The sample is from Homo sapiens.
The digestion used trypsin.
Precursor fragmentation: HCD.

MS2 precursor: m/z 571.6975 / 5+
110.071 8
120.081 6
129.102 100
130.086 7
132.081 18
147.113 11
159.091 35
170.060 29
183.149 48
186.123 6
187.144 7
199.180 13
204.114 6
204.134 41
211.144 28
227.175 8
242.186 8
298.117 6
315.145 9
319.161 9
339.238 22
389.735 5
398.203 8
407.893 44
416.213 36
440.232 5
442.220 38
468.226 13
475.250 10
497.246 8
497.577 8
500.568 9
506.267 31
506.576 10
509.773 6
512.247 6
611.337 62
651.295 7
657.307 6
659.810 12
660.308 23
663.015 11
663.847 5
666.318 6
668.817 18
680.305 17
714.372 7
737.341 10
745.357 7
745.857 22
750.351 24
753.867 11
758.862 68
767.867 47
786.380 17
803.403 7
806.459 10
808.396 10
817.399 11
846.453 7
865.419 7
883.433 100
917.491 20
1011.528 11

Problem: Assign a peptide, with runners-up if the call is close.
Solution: {"WQNVHFHRSGSPTVPIKPPC(cam)IPN(deam)GK": "confident, 99%"}

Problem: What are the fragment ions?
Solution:
883.433 → y8
129.102 → y1-H2O
758.862 → b13-H2O^2
611.337 → y11^2
183.149 → internal PI-CO
767.867 → b13^2
407.893 → y11^3
204.134 → y2
442.220 → y8^2
416.213 → y4
159.091 → imm W
506.267 → y9^2
211.144 → internal PI
660.308 → b11-NH3^2
339.238 → internal PIK
668.817 → b11^2
680.305 → internal PPC(cam)IPN(deam)
786.380 → y7
468.226 → internal PPC(cam)I
659.810 → b11-H2O^2
147.113 → y1
1011.528 → y9
817.399 → b14^2
808.396 → b14-H2O^2
315.145 → b2
319.161 → y3
398.203 → y4-H2O
242.186 → internal IK
110.071 → imm H
714.372 → precursor^4
130.086 → y1-NH3
186.123 → y2-H2O
512.247 → b13^3
298.117 → b2-NH3
120.081 → imm F

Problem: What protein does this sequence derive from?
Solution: Calcium/calmodulin-dependent protein kinase type II subunit delta (CAMK2D, Q13557), residues 462 to 486.

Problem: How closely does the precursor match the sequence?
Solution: Theoretical m/z 571.6972; mass error +0.5 ppm.

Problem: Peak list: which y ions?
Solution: y1, y2, y3, y4, y7, y8, y9 and y11.